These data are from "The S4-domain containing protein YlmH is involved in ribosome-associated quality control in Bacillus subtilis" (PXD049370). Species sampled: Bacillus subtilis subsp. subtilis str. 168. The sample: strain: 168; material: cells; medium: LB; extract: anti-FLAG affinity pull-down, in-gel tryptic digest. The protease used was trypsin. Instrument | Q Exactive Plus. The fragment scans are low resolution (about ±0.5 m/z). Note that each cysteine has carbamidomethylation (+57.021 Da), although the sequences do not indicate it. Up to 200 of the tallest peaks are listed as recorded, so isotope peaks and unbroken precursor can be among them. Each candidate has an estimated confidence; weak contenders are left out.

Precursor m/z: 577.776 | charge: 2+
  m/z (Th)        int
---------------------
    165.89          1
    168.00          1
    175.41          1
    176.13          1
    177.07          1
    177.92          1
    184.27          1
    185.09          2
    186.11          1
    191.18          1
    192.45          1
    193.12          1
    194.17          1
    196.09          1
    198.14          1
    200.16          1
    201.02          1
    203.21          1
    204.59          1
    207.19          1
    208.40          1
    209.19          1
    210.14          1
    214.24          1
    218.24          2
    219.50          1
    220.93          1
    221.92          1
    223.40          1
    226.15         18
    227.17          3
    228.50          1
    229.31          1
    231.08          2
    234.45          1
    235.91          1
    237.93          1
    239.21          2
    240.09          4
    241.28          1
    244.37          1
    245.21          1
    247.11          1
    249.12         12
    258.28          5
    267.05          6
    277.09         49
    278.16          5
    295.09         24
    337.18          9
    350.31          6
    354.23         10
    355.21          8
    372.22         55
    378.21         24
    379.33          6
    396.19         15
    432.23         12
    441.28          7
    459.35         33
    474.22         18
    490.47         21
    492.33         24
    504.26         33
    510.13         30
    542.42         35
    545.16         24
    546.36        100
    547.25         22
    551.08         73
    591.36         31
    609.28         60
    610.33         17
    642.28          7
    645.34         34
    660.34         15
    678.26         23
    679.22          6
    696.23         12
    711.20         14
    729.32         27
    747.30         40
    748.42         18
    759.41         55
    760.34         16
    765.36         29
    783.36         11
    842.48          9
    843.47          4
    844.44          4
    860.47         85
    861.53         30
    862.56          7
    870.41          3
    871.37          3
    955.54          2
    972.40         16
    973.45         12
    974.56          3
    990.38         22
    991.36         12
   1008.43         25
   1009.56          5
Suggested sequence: (fo)-EHTNVSSPQK (0.90)
PTMs: formylation on the N-terminus
Molecular formula: C47H75N15O19
Calculated monoisotopic mass: 1153.5364 Da
Explained intensity: 62%
Bond coverage: 7 of 9
Protein match: Small ribosomal subunit protein uS12 (rpsL, P21472)
Location: 34-43
Assigned peaks: 258.28: y2-NH3+; 267.05: a2+; 277.09: b2-H2O+; 295.09: b2+; 354.23: y3-H2O+; 372.22: y3+; 378.21: b3-H2O+; 379.33: b3-H2O+ M+1; 396.19: b3+; 441.28: y4-H2O+; 459.35: y4+; 492.33: b4-H2O+; 510.13: b4+; 546.36: y5+; 547.25: y5+ M+1; 609.28: b5+; 610.33: b5+ M+1; 645.34: y6+; 678.26: b6-H2O+; 696.23: b6+; 759.41: y7+; 760.34: y7+ M+1; 765.36: b7-H2O+; 783.36: b7+; 842.48: y8-H2O+; 860.47: y8+; 861.53: y8+ M+1; 990.38: b9-H2O+; 991.36: b9-H2O+ M+1; 1008.43: b9+; 1009.56: b9+ M+1